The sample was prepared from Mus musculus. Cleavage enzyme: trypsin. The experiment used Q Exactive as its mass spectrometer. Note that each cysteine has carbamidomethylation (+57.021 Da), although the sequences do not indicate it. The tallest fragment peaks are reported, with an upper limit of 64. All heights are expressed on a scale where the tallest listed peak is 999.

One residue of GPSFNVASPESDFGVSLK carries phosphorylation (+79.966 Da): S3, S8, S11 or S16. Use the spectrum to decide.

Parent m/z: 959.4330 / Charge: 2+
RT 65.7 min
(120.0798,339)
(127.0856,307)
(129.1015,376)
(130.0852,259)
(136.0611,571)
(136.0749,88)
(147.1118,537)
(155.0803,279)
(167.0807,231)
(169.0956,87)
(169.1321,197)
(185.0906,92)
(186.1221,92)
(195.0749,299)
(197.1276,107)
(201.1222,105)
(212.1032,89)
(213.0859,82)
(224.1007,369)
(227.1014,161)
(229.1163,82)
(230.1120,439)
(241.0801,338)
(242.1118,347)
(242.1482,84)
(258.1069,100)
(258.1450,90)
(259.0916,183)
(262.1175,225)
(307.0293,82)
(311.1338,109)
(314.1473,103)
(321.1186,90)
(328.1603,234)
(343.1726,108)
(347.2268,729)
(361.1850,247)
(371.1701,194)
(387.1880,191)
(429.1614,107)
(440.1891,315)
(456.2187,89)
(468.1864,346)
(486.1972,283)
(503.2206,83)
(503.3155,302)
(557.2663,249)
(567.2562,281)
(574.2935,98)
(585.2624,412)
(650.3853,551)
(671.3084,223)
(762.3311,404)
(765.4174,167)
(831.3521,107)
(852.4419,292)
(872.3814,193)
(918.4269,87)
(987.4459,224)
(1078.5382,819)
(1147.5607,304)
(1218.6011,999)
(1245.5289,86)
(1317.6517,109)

The modification is on S8: GPSFNVAS(+79.97)PESDFGVSLK. Judged by y8 at 852.4419 and y10 at 1078.5382, the fit is to S8 and not to S11. b3 at 242.1118, b5 at 503.2206 and y11 at 1245.5289: consistent with S8, not with S3. The site that agrees with y3 at 347.2268, y6 at 650.3853 and y10 at 1078.5382 is S8 and not S16.

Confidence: 0.99
Assignments: 1218.6011 is y12-H3PO4, 1078.5382 is y10, 347.2268 is y3, 650.3853 is y6, 147.1118 is y1, 585.2624 is b6-NH3, 129.1015 is y1-H2O, 224.1007 is b3-H2O, 242.1118 is b3, 120.0798 is immonium F, 127.0856 is a2, 1147.5607 is y11-H3PO4, 503.3155 is y5, 852.4419 is y8, 486.1972 is b5-NH3, 155.0803 is b2, 130.0852 is y1-NH3, 361.1850 is FNV internal, 167.0807 is PS-H2O internal, 262.1175 is FN internal, 371.1701 is b4-H2O, 765.4174 is y7, 227.1014 is PE internal, 1317.6517 is y13-H3PO4, 429.1614 is PESD internal, 201.1222 is SL internal, 185.0906 is PS internal, 1245.5289 is y11, 503.2206 is b5